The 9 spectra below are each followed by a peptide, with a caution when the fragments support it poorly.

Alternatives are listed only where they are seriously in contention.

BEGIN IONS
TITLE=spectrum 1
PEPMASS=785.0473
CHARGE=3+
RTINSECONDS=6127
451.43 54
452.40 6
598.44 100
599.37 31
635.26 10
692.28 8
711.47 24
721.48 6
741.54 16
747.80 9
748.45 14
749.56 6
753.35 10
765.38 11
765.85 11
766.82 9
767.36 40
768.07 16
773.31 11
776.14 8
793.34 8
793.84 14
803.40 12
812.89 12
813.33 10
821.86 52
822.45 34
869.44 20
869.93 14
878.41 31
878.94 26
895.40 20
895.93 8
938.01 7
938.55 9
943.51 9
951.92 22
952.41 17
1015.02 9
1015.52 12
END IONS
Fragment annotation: 451.43 y1 | 452.40 y1 isotope | 598.44 y2 | 599.37 y2 isotope | 711.47 y3 | 748.45 b9 or b15++ | 803.40 y10++ | 812.89 b16-H2O++ | 821.86 b16++ | 869.44 b17-H2O++ | 878.41 b17++ | 938.01 y13++ | 951.92 b18++ | 1015.02 y15++
Best candidate: (ac)-AGPGPGPGDPDEQYDFLFK(tmtpro)
Conf.: 90%
Calculated mass: 2352.1235 Da
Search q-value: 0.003
Source protein: Ras-related protein Rab-43 (RAB43, Q86YS6)
Residues: 2-20
Residues whose order the peaks leave open: A1-G4, P5-G6, P7-D9, P10-F16

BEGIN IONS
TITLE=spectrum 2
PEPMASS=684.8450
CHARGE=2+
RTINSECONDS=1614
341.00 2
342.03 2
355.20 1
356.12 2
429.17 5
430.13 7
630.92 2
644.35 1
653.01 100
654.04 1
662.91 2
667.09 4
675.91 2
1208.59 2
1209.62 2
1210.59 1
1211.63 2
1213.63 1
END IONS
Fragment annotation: 653.01 b3 | 654.04 b3 isotope | 675.91 parent-H2O++
Best candidate: (tmtpro)-M(ox)NSTGGQTPR
Conf.: 60%

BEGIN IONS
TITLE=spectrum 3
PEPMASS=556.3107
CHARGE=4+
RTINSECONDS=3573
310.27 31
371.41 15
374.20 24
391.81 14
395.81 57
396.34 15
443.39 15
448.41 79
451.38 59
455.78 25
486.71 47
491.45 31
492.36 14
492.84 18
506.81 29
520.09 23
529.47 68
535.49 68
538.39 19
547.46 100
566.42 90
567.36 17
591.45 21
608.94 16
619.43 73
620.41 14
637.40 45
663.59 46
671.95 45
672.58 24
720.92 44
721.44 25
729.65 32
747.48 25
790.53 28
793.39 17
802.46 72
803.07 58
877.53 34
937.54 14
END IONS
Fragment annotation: 451.38 y1 | 455.78 b5++ | 492.84 y7+++ | 535.49 y8+++ | 566.42 y2 | 567.36 y2 isotope | 591.45 a3 | 619.43 b3 | 637.40 y3 | 671.95 b6++ | 729.65 b7++ | 747.48 b4 | 793.39 b8++ | 802.46 y8++
Best candidate: (tmtpro)-NAEQYK(tmtpro)DQADK(tmtpro)
Conf.: 99%
Calculated mass: 2221.2160 Da
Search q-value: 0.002
Source protein: Myosin-9 (MYH9, P35579)
Residues: 1857-1867
Residues whose order the peaks leave open: N1-E3

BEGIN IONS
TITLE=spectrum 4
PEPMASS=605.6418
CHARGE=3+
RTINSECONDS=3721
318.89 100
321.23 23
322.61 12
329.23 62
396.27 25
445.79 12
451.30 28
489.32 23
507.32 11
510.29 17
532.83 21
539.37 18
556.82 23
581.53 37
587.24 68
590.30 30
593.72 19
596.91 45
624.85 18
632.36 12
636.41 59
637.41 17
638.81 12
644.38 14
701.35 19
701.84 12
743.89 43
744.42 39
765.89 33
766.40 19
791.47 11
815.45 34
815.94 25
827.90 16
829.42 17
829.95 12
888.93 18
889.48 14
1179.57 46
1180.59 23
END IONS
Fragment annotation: 318.89 y6++ | 329.23 y3 | 532.83 b7++ | 539.37 y5 | 581.53 b8-H2O++ | 590.30 b8++ | 636.41 y6 | 637.41 y6 isotope | 638.81 b9++ | 644.38 b3-H2O | 743.89 b11++ | 791.47 b4 | 1179.57 b8 | 1180.59 b8 isotope
Best candidate: (tmtpro)-ELDEEGSDPPLPGR
Conf.: 90%
Calculated mass: 1813.9019 Da
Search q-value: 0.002
Source protein: Protein cholesin (CHLSN, Q9BRJ6)
Residues: 169-182
Residues whose order the peaks leave open: E1-E4, E5-S7, P10-L11, P12-R14

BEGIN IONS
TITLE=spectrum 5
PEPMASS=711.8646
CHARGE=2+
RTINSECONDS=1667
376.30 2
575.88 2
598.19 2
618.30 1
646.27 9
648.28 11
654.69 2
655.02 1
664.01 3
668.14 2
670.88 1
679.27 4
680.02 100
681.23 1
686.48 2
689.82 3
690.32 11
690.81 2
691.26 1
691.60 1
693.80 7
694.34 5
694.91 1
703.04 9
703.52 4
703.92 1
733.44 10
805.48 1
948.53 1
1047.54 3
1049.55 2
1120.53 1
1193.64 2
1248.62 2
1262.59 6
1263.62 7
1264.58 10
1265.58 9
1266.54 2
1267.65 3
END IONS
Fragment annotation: 376.30 b1 | 690.32 y6 | 703.04 parent-H2O++ | 733.44 b4 | 948.53 b6 | 1047.54 y9 | 1049.55 b7 | 1248.62 b9
Best candidate: (tmtpro)-ANQDTNTAQR
Conf.: 90%
Calculated mass: 1421.7184 Da
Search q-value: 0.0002
Source protein: Ras GTPase-activating-like protein IQGAP3 (IQGAP3, Q86VI3)
Residues: 599-608
Residues whose order the peaks leave open: N2-D4, T5-N6, A8-Q9

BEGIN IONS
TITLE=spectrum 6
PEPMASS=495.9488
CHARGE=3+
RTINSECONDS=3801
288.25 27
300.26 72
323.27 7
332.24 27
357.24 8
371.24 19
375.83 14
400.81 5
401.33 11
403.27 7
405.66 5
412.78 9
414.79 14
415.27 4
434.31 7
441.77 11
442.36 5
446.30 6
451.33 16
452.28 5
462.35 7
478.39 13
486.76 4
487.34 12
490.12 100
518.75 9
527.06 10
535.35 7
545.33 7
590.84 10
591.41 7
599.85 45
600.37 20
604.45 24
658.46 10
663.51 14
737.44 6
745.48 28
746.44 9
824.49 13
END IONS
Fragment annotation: 288.25 y2 | 371.24 b4++ | 414.79 b5++ | 434.31 b1 | 441.77 y7++ | 462.35 b6-H2O++ | 490.12 parent-H2O+++ | 535.35 b7++ | 545.33 y4 | 590.84 b8-H2O++ | 599.85 b8++ | 604.45 b3 | 658.46 y5 | 745.48 y6 | 746.44 y6 isotope
Best candidate: (tmtpro)-EGLHSLQEIR
Conf.: 99%
Calculated mass: 1484.8272 Da
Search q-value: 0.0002
Source protein: MHC class I polypeptide-related sequence A (MICA, Q29983)
Residues: 108-117
Residues whose order the peaks leave open: G2-L3, I9-R10

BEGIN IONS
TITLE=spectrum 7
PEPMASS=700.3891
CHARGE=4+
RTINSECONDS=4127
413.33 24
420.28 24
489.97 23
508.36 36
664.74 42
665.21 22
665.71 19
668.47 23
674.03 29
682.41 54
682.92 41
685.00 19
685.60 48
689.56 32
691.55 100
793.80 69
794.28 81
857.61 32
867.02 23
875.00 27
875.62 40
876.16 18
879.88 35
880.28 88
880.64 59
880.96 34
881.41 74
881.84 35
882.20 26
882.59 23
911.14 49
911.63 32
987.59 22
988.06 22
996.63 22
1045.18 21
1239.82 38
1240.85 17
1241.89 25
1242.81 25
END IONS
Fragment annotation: 413.33 y7++ | 420.28 b1 | 489.97 b6++ or y13+++ | 685.00 y12++ | 793.80 y22+++ | 857.61 b14-H2O++ | 875.62 b22+++ | 911.14 y17++ | 987.59 b16++
Best candidate: (tmtpro)-DTLTSRPAQGVVTTLENVSPPRR
Conf.: 60%

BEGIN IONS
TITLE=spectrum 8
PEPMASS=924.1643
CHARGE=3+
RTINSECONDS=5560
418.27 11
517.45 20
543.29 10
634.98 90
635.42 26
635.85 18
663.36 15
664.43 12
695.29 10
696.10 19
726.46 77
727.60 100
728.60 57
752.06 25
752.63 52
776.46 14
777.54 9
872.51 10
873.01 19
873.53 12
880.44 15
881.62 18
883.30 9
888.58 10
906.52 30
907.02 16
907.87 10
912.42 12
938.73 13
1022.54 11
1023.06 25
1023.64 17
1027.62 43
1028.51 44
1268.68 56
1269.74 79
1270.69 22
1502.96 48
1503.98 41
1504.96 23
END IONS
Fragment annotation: 418.27 b1 | 517.45 b2 | 634.98 y13++ | 726.46 y7 | 727.60 b4 | 728.60 b4 isotope | 752.06 b13++ | 872.51 b16++ | 873.53 y8 | 881.62 b6 | 912.42 y9-H2O or b17-H2O++ | 1022.54 y22++ | 1027.62 y10 | 1268.68 y13 | 1502.96 b13 | 1503.98 b13 isotope
Best candidate: (tmtpro)-IVPLPGPPGAEGLPGSPGFPGPQGDR
Conf.: 90%
Calculated mass: 2769.4775 Da
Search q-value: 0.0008
Source protein: Collagen alpha-1(IV) chain (COL4A1, P02462)
Residues: 641-666
Residues whose order the peaks leave open: P3-L4, P5-G6, P7-L13, P14-S16, P17-G18, P20-R26

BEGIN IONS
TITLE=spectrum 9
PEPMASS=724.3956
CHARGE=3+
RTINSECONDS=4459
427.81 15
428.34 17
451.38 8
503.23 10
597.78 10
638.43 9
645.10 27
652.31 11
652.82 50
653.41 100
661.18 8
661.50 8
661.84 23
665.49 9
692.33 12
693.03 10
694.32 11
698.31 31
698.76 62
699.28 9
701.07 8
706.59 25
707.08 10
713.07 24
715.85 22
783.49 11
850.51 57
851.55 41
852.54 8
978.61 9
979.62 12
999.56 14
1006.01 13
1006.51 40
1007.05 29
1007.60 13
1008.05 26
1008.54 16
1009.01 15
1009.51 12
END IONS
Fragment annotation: 427.81 y7++ | 428.34 y3 | 597.78 y10++ | 661.84 y11++ | 783.49 y6 | 850.51 b5 | 978.61 b6
Best candidate: (tmtpro)-VFLADQPIEAPEEPRR
Conf.: 90%
Calculated mass: 2170.1707 Da
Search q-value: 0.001
Source protein: Utrophin (UTRN, P46939)
Residues: 2625-2640
Residues whose order the peaks leave open: V1-D5, P7-E9, P11-E13, P14-R16

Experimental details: The origin of the sample is Homo sapiens. The study examines changes in RNA-binding proteins in malignant pleural mesothelioma using orthogonal organic phase separation (OOPS). Interfaces (RNA-bound proteins) and inputs (total proteome) of three patient-derived mesothelioma cell lines and healthy primary control cells grown under standard conditions were TMT-multiplexed and analysed, with each deposited result covering all cell lines. OOPS (AGPC phase partition) interfaces and inputs solubilised in RapiGest, reduced, alkylated, trypsin digested, TMTpro labelled, high-pH reverse-phase fractionated; nano-LC C18 on Orbitrap Eclipse, DDA with TMT MS2/MS3. Experimental condition: material: cultured cells; extract: OOPS interface (RNA-bound proteins); mixed conditions: mesothelioma patient-derived cell lines 7T, 8T, 13T and healthy primary control cells. The peptides result from digestion with trypsin. Which fragmentation method? CID. Fragments were measured at unit resolution, so match them within 0.5 m/z.